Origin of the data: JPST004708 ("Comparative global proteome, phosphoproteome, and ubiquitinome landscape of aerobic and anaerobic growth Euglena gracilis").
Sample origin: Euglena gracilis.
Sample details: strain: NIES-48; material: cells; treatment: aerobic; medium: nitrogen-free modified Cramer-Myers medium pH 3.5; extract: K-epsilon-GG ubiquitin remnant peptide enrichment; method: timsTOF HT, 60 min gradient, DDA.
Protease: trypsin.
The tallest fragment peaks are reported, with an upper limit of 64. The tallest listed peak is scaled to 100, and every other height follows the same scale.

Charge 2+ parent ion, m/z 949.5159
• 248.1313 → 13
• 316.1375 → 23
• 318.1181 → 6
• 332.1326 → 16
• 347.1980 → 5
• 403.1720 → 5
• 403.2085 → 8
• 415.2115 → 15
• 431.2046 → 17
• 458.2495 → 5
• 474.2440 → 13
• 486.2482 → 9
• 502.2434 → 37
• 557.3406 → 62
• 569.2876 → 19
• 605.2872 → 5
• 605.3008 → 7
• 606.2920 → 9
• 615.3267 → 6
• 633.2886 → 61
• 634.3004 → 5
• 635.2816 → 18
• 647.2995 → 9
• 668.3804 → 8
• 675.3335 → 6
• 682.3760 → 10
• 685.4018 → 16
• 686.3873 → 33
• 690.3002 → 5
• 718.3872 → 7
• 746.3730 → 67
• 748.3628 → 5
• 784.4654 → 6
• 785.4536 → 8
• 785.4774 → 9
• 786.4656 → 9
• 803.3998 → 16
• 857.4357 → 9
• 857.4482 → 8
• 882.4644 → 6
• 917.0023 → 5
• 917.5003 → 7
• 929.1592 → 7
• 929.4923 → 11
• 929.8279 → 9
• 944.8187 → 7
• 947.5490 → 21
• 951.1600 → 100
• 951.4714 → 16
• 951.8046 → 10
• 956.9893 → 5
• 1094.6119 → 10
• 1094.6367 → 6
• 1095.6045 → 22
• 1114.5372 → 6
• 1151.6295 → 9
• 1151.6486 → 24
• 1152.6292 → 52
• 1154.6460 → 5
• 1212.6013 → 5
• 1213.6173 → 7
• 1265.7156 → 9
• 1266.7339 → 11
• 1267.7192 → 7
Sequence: LAM[Oxidation]VAMLGFYVQ[Deamidated]PLVTK
Probability correct: 25%
Alternative assignments: LAMVAM[Oxidation]LGFYVQ[Deamidated]PLVTK (confidence 15%); LAM[Oxidation]VAMLGFYVQPLVTK with an M+1 precursor (confidence 5%)
Precursor neutral mass: 1897.017 Da
Annotated peaks, taking the likeliest candidate: 746.37 b7, 557.34 y5, 633.29 b6, 1152.63 y10, 686.39 y6, 1095.60 y9, 803.40 b8, 1266.73 y11 13C, 785.48 y7, 1265.72 y11, 668.38 y6-H2O, 857.45 y15(2+), 718.39 a7, 1267.72 y11 13C2, 917.50 parent-CH4SO(2+), 1213.62 b11 13C, 634.30 b6 13C, 1212.60 b11